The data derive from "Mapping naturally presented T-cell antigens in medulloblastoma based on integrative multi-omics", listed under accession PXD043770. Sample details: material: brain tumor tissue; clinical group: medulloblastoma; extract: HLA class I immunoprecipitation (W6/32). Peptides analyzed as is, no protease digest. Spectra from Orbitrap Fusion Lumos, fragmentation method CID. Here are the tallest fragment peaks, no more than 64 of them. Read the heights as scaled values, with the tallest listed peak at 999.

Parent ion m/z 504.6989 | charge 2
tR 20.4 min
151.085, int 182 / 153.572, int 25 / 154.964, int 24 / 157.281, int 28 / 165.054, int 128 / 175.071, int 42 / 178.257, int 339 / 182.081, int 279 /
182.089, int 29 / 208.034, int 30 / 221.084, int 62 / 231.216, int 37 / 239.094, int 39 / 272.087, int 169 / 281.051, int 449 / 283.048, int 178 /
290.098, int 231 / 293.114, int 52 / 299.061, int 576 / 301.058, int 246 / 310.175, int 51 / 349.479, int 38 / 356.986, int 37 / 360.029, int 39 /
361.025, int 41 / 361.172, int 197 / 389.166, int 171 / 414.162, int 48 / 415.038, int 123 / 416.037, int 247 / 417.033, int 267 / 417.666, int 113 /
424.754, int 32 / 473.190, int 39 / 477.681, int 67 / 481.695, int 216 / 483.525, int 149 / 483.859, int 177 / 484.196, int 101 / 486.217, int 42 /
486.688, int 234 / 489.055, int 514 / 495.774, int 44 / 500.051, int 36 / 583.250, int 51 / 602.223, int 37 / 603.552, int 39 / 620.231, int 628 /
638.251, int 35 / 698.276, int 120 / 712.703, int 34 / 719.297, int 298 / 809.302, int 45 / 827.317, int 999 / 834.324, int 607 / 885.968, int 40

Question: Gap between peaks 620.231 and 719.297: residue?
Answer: Peak-to-peak difference 99.066; matches valine (V), residue mass 99.068.

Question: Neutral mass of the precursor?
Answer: 1007.383 Da, calculated as (m/z − 1.00728) × 2.

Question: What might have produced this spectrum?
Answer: SSDVGHDEY
Match confidence: high

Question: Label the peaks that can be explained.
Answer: 175.071: b2, 182.081: y1, 272.087: b3-18, 290.098: b3, 293.114: y2-18, 361.172: a4, 389.166: b4, 414.162: b8^2+, 417.666: y7^2+, 583.250: b6, 602.223: y5-18, 620.231: y5, 698.276: b7, 719.297: y6, 809.302: b8-18, 827.317: b8, 834.324: y7